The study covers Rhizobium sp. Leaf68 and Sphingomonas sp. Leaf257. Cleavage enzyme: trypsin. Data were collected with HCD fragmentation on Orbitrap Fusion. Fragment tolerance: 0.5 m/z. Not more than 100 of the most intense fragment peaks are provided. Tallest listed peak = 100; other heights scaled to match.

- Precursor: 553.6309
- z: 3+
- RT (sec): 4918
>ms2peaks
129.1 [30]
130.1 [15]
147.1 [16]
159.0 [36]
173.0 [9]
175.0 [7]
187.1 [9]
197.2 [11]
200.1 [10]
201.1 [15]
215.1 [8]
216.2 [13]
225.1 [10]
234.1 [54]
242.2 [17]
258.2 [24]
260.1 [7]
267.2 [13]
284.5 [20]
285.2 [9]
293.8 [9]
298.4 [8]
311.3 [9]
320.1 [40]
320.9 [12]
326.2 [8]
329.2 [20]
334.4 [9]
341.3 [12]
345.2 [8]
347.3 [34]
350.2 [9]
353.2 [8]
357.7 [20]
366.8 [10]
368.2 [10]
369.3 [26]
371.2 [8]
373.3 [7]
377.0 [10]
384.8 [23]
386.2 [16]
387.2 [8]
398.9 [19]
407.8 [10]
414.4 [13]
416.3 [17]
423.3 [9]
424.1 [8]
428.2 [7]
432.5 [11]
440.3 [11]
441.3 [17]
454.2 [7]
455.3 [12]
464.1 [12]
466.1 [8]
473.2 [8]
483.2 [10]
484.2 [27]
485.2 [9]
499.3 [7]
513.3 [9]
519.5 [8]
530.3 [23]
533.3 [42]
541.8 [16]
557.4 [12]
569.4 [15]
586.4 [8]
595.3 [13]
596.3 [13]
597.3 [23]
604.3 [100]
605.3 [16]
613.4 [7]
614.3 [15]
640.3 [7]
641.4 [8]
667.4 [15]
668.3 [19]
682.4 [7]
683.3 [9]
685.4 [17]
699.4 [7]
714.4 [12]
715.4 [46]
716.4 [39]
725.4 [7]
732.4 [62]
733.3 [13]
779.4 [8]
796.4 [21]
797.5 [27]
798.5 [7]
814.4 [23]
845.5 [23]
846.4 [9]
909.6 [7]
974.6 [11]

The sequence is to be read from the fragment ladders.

From precursor m/z 553.6309 and charge 3+, the neutral mass comes to 1657.871 Da.

The y ions, taken from the C-terminus, build up from water plus a proton (19.018):
y1 147.1: +128.1 = K/Q
y2 234.1: +87.0 = S
y3 347.3: +113.2 = L/I
y4 533.3: +186.0 = W
y5 604.3: +71.0 = A
y6 732.4: +128.1 = K/Q
y7 845.5: +113.1 = L/I
y8 974.6: +129.1 = E
Subtract the last y ion from the whole peptide (MH+): 684.3 = a gap (residues unknown)

b-ion series, N-terminus onward, starting at 1.007 (a proton):
b2 258.2: +257.2 = a gap that may be A + W, or C(+57.02) + P, or E + K/Q, or R + T (this step gives no order)
b3 386.2: +128.0 = K/Q
b5 614.3: +228.1 = a gap that may be D + L/I, or E + V, or M + P, or N + N (this step gives no order)
b6 685.4: +71.1 = A
b7 814.4: +129.0 = E

So far the sequence reads [257.2](K/Q)[228.1]AEL(K/Q)AWLS(K/Q), with masses in place of the unread parts. L stands for leucine or isoleucine, which have the same mass.

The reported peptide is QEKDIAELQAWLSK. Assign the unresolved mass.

Gap 257.2 -> QE (257.101)
Gap 228.1 -> DI (228.111)
Total: 1657.868 Da calculated, 1657.871 Da from the precursor.

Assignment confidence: 0.99
Fragment ions:
147.1  y1
234.1  y2
347.3  y3
533.3  y4
604.3  y5
732.4  y6
845.5  y7
423.3  y7++
974.6  y8
258.2  b2
386.2  b3
614.3  b5
685.4  b6
814.4  b7
407.8  b7++
129.1  y1-H2O
216.2  y2-H2O
329.2  y3-H2O
714.4  y6-H2O
715.4  y6-NH3
368.2  b3-H2O
483.2  b4-H2O
484.2  b4-NH3
596.3  b5-H2O
597.3  b5-NH3
668.3  b6-NH3
796.4  b7-H2O
159.0  imm. W
485.2  b4-NH3 M+1
605.3  y5 M+1
733.3  y6 M+1
846.4  y7 M+1